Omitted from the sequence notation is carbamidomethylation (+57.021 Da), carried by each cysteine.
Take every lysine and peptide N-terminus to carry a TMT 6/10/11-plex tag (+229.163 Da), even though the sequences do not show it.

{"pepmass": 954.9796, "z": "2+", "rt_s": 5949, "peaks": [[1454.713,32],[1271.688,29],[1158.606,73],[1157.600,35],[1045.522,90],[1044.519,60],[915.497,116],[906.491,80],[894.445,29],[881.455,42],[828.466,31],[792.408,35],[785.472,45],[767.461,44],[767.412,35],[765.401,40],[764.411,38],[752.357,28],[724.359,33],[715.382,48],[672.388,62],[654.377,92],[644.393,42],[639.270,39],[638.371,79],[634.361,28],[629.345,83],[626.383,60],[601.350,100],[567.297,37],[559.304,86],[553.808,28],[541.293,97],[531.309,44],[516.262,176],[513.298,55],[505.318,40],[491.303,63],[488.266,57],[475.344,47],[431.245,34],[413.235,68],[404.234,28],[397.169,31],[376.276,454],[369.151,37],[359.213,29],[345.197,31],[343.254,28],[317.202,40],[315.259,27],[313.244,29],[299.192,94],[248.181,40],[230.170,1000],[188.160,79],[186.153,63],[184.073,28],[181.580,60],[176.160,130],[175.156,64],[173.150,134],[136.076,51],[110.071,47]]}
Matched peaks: Y immonium 136.076, intact tag 230.170, y1 376.276, b1 397.169, b2-H3PO4 413.235, y2 491.303, b3-H3PO4 541.293, y3 638.371, b3 639.270, b4-H3PO4 654.377, a4 724.359, b4 752.357, y4 767.412, b5-H3PO4 767.461, y5 881.455, y6 1044.519, y7 1157.600
Sequences that fit:
1. S[Phospho]NQIIYNEFDK, 99%
Mods: phosphorylation on S1; Calculated mass: 1907.9436 Da; Mass error: +0.6 ppm; Explained intensity: 46%; Bonds covered: 9 of 10; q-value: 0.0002; Source protein: Uncharacterized protein (PF3D7_1464500, Q8IKJ2); Location: 2817-2827; Protein's organism: Plasmodium falciparum; Observed mass: 1907.945 Da; Order taken from the database: N2-Q3

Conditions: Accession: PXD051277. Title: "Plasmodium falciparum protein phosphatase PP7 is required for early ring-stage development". Species: Plasmodium falciparum 3D7. Sample conditions: strain: 3D7 DiCre PP7-HA:loxP; material: schizonts (saponin-lysed parasite pellet); medium: RPMI 1640 with Albumax II in human erythrocytes; extract: SMOAC phosphopeptide enrichment, basic reversed-phase fractionation; tmt channels: vehicle (DMSO) vs rapamycin-induced PP7 disruption, 5 each; fraction: fraction 4. Peptides were generated by digestion with trypsin. Acquisition details: instrument Orbitrap Eclipse, fragmentation HCD.